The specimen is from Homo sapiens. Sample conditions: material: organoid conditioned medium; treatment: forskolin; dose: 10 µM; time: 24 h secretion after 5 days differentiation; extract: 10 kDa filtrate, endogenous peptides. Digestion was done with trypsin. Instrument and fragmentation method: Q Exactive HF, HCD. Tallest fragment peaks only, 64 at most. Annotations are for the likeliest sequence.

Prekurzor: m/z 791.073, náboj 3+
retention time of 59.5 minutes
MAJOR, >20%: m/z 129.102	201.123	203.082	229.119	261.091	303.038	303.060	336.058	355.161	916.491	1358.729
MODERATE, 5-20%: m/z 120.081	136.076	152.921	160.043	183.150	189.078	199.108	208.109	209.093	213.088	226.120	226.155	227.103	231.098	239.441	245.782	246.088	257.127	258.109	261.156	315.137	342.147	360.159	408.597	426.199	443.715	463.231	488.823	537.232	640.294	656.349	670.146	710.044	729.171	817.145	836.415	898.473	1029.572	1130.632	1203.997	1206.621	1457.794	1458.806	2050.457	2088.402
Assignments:
  261.156 y2+
  463.231 y4+
  916.491 y8+
  1029.572 y9+
  1130.632 y10+
  1358.729 y12+
  1457.794 y13+
  229.119 b2+
  360.159 b3+
  129.102 y1-H2O+
  898.473 y8-H2O+
  342.147 b3-H2O+
  201.123 a2+
  355.161 int PEQ
  426.199 int PEQA
  640.294 int PEQAVD
  1458.806 y13+ iso1
Possible sequences: {"DLMEPEQAVDLTLPKVEAMNK": 0.90}
PTMs: none; Chemical formula: C102H171N25O35S2; Intensity explained: 46%; Bonds covered: 9 of 20; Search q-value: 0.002; Protein match: X-ray repair cross-complementing protein 6 (XRCC6, P12956); Taxon: Homo sapiens; Measured neutral mass: 2370.197 Da; Order not shown by the fragments: D1-L2, E4-A8, D10-L11, P14-E17, A18-M19, N20-K21